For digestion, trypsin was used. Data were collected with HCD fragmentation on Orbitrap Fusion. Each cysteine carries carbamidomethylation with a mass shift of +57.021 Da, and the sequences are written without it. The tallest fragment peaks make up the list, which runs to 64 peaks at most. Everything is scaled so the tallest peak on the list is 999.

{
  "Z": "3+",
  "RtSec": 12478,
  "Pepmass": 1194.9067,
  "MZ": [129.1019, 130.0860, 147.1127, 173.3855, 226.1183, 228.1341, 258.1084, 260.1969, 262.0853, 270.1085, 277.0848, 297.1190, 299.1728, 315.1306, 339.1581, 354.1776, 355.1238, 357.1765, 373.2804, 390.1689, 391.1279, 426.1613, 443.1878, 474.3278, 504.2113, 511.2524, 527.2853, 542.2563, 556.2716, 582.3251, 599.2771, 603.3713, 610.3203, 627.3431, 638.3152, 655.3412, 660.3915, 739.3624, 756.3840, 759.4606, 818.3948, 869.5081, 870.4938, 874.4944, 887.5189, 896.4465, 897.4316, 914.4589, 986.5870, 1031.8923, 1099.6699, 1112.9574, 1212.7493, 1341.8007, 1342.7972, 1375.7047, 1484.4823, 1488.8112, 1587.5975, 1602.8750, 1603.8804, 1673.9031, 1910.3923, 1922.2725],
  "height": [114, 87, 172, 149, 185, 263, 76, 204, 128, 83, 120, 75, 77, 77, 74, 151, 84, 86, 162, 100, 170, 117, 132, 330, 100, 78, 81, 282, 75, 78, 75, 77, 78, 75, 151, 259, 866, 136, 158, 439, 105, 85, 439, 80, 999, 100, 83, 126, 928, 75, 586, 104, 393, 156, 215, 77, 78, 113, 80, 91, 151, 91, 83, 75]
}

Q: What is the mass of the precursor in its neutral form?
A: 3581.698 Da = 3 × (m/z − 1.00728).

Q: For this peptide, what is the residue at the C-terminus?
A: Lysine, K.

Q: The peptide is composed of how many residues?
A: Residue count: 33.

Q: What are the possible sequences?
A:
  VQENALTGTTTEM[+15.9949]DDASEANM[+15.9949]ELLVQVGETLLK (prob. 99%)

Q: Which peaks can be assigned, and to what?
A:
y1	147.1127
y2	260.1969
y3	373.2804
y4	474.3278
y5	603.3713
y6	660.3915
y7	759.4606
y8	887.5189
y9	986.5870
y10	1099.6699
y11	1212.7493
y12	1341.8007
y14	1602.8750
y15	1673.9031
b2	228.1341
b3	357.1765
b5	542.2563
b6	655.3412
b7	756.3840
b9	914.4589
y1-H2O	129.1019
y1-NH3	130.0860
y8-H2O	869.5081
y8-NH3	870.4938
b6-NH3	638.3152
b7-NH3	739.3624
b9-H2O	896.4465
b9-NH3	897.4316
a6	627.3431
int QE	258.1084
int NM[+15.9949]	262.0853
int EM[+15.9949]	277.0848
int ENA-H2O	297.1190
int NAL	299.1728
int ENA	315.1306
int M[+15.9949]EL	390.1689
int NM[+15.9949]E	391.1279
int QENA	443.1878
int NM[+15.9949]EL	504.2113
y12 M+1	1342.7972
y14 M+1	1603.8804

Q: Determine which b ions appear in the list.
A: b2, b3, b5, b6, b7 and b9.

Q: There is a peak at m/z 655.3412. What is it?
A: That's b6 at m/z 655.3412, in other words the first 6 residues (VQENAL), charge 1+.

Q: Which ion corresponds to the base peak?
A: The ion at m/z 887.5189 is y8, corresponding to the last 8 residues (QVGETLLK), charge 1+.

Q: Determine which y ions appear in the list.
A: y1, y2, y3, y4, y5, y6, y7, y8, y9, y10, y11, y12, y14 and y15.